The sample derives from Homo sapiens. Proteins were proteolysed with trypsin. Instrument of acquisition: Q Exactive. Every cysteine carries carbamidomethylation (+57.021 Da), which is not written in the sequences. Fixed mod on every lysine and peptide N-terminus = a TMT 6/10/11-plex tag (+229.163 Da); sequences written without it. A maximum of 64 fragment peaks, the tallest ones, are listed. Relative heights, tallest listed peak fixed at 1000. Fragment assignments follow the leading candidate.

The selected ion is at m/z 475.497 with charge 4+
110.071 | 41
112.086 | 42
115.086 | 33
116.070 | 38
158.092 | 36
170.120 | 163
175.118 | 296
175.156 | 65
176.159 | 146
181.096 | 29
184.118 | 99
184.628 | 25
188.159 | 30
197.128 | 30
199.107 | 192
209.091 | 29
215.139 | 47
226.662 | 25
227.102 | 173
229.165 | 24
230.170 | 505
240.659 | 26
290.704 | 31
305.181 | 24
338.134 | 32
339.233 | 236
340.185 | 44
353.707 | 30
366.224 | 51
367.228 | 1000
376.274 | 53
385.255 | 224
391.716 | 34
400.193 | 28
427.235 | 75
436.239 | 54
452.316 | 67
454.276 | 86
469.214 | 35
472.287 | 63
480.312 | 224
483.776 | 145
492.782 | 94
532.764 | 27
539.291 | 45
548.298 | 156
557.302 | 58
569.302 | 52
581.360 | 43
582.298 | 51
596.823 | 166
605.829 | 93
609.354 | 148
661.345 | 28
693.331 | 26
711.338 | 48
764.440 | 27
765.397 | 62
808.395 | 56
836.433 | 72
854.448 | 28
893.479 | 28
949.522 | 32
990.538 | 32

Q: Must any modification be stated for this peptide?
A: Yes. Modification(s): phosphorylation on S11.

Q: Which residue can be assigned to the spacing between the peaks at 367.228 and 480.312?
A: Observed 113.084, residue mass 113.084, matched to leucine or isoleucine (L/I).

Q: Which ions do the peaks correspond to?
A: 175.12 (y1), 385.26 (y3), 532.76 (y9^2), 367.23 (b1), 184.12 (b1^2), 480.31 (b2), 240.66 (b2^2), 609.35 (b3), 305.18 (b3^2), 353.71 (b4^2), 158.09 (y1-NH3), 454.28 (y4-H3PO4), 569.30 (y5-H3PO4), 391.72 (y7-H3PO4^2), 427.24 (y8-H3PO4^2), 483.78 (y9-H3PO4^2), 548.30 (y10-H3PO4^2), 596.82 (y11-H3PO4^2), 661.35 (y12-H3PO4^2), 339.23 (a1), 452.32 (a2), 581.36 (a3), 199.11 (int EP-CO), 209.09 (int EP-H2O), 227.10 (int EP), 340.19 (int IEP), 400.19 (int AGRD), 110.07 (immonium H), 112.09 (immonium R-NH3), 230.17 (intact tag)

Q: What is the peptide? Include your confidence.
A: HIEPELAGRDS[Phospho]PIR, high

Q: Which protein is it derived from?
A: Vacuolar fusion protein CCZ1 homolog (CCZ1, P86791), residues 256 to 269.

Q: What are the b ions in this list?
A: b1, b2, b3 and b4.